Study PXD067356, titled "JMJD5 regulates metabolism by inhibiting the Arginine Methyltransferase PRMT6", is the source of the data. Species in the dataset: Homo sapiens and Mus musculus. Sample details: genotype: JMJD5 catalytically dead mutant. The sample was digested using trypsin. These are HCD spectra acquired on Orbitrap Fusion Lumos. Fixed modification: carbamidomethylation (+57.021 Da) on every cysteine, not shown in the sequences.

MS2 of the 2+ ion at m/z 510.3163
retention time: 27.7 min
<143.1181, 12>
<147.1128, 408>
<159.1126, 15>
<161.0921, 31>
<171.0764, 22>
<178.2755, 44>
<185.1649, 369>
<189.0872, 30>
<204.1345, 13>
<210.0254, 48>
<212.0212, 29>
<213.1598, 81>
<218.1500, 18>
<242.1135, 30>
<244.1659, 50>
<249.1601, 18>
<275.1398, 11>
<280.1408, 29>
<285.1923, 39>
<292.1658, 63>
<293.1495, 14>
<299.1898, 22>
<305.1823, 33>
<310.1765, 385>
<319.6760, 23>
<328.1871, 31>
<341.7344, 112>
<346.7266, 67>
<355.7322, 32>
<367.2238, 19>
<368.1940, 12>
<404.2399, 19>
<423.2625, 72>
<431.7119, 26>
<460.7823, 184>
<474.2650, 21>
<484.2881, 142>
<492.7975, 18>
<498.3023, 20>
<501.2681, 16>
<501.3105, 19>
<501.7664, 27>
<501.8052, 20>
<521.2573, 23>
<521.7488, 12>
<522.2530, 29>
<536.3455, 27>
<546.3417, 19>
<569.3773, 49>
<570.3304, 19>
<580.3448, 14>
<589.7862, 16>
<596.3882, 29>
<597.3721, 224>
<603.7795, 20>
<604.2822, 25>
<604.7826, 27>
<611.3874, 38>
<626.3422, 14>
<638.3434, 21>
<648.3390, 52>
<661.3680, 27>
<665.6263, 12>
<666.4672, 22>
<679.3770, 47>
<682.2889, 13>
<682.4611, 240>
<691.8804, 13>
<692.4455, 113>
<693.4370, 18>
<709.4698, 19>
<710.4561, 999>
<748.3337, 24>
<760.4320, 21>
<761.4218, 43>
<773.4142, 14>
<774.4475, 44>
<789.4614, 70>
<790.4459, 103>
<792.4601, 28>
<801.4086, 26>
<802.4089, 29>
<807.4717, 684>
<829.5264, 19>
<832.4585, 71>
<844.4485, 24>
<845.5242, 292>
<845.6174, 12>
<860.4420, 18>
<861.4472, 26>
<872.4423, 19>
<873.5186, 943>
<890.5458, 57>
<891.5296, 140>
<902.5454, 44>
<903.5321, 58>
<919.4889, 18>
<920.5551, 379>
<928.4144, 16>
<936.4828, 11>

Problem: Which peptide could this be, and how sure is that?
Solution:
#1 VIDRILYK (0.99)

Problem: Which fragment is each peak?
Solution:
147.1128	y1
310.1765	y2
423.2625	y3
536.3455	y4
692.4455	y5
346.7266	y5²⁺
807.4717	y6
404.2399	y6²⁺
920.5551	y7
460.7823	y7²⁺
213.1598	b2
328.1871	b3
484.2881	b4
597.3721	b5
299.1898	b5²⁺
710.4561	b6
355.7322	b6²⁺
873.5186	b7
292.1658	y2-H2O
293.1495	y2-NH3
789.4614	y6-H2O
790.4459	y6-NH3
902.5454	y7-H2O
903.5321	y7-NH3
580.3448	b5-NH3
185.1649	a2
569.3773	a5
682.4611	a6
845.5242	a7
501.3105	precursor-H2O²⁺
501.8052	precursor-NH3²⁺
498.3023	int IDRI
546.3417	int RILY

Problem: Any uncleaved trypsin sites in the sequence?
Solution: 1, on the C-terminal side of R4.

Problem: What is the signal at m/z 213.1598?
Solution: The ion at m/z 213.1598 is b2, corresponding to the first 2 residues (VI), charge 1+.

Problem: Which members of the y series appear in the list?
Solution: y1, y2, y3, y4, y5, y6 and y7.